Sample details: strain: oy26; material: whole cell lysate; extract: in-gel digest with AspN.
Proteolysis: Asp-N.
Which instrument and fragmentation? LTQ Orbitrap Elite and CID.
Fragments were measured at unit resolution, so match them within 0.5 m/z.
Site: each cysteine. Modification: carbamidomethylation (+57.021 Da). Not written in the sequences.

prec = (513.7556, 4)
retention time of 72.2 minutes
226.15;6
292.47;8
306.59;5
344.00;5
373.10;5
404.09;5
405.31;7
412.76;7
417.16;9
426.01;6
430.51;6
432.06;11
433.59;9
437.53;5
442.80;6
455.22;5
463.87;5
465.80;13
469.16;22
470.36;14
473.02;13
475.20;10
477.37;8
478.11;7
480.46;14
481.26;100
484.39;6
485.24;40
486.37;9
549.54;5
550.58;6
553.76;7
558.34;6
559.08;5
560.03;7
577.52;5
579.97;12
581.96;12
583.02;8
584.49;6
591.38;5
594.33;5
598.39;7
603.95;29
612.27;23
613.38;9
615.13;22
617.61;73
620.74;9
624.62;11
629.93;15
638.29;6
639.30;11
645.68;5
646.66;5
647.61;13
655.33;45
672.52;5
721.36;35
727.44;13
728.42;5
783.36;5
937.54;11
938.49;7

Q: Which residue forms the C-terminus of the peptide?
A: That is phenylalanine (F).

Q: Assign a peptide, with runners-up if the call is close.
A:
1. DKCAHPDYKPLLREYF - 0.99

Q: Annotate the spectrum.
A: {"727.44": "y5", "937.54": "y7", "615.13": "y9^2+", "672.52": "y10^2+", "721.36": "y11^2+", "481.26": "y11^3+", "603.95": "y14^3+", "404.09": "b3", "475.20": "b4", "612.27": "b5", "558.34": "b9^2+", "480.46": "b12^3+", "629.93": "b15^3+", "226.15": "b2-H2O", "594.33": "b5-H2O", "485.24": "b8-H2O^2+", "613.38": "b5 M+1", "728.42": "y5 M+1", "938.49": "y7 M+1"}

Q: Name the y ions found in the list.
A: y5, y7, y9, y10, y11 and y14.